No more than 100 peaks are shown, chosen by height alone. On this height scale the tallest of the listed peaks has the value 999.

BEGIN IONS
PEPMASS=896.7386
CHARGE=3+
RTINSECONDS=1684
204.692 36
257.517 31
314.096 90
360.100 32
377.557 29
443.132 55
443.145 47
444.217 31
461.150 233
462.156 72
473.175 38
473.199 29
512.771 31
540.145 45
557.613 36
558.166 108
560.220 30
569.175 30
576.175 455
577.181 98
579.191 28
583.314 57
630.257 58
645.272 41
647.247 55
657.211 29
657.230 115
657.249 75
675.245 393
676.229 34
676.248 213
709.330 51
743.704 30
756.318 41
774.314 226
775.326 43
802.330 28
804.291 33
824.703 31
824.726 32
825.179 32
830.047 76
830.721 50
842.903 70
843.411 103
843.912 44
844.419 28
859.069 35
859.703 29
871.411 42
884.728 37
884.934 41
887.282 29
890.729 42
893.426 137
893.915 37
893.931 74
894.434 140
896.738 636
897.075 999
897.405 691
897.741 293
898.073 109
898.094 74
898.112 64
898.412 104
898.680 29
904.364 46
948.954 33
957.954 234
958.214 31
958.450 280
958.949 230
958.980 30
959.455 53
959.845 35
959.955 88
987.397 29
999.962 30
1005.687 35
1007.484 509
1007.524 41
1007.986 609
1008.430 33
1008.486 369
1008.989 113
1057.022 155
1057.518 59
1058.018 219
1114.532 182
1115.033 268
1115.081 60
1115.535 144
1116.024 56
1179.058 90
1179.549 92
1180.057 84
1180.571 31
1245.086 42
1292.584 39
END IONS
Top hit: DSEEDVVETPAVSHDEHTH(cam)QEIK 10%; else DSEEDVVETPAVSHDEH(cam)THQEIK 10%; else DSEEDVVETPAVSH(cam)DEHTHQEIK 10%
Localization is not certain.
Assigned peaks for the first candidate: 709.330 [y11^2] | 842.903 [y14^2] | 893.426 [y15^2] | 957.954 [y16^2] | 1007.484 [y17^2] | 1057.022 [y18^2] | 1114.532 [y19^2] | 1179.058 [y20^2] | 461.150 [b4] | 576.175 [b5] | 675.245 [b6] | 774.314 [b7] | 948.954 [y16-H2O^2] | 314.096 [b3-H2O] | 443.145 [b4-H2O] | 558.166 [b5-H2O] | 657.230 [b6-H2O] | 647.247 [a6] | 890.729 [p-H2O^3] | 896.738 [p^3] | 462.156 [b4 M+1] | 577.181 [b5 M+1] | 676.248 [b6 M+1] | 843.411 [y14^2 M+1] | 843.912 [y14^2 M+2] | 844.419 [y14^2 M+3] | 893.931 [y15^2 M+1] | 894.434 [y15^2 M+2] | 897.075 [p^3 M+1] | 897.405 [p^3 M+2] | 897.741 [p^3 M+3] | 958.450 [y16^2 M+1] | 958.949 [y16^2 M+2] | 959.455 [y16^2 M+3] | 1007.986 [y17^2 M+1] | 1008.486 [y17^2 M+2] | 1008.989 [y17^2 M+3] | 1057.518 [y18^2 M+1] | 1115.033 [y19^2 M+1] | 1115.535 [y19^2 M+2] | 1179.549 [y20^2 M+1] | 1180.057 [y20^2 M+2]

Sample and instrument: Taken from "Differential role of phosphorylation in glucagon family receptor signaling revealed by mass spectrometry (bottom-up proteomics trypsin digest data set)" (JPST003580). The sample was obtained from Homo sapiens. Experimental condition: strain: FreeStyle 293-F; material: cells; treatment: biotinylated GCGR agonist; dose: 1 µM; time: 10 min. The protease used was trypsin.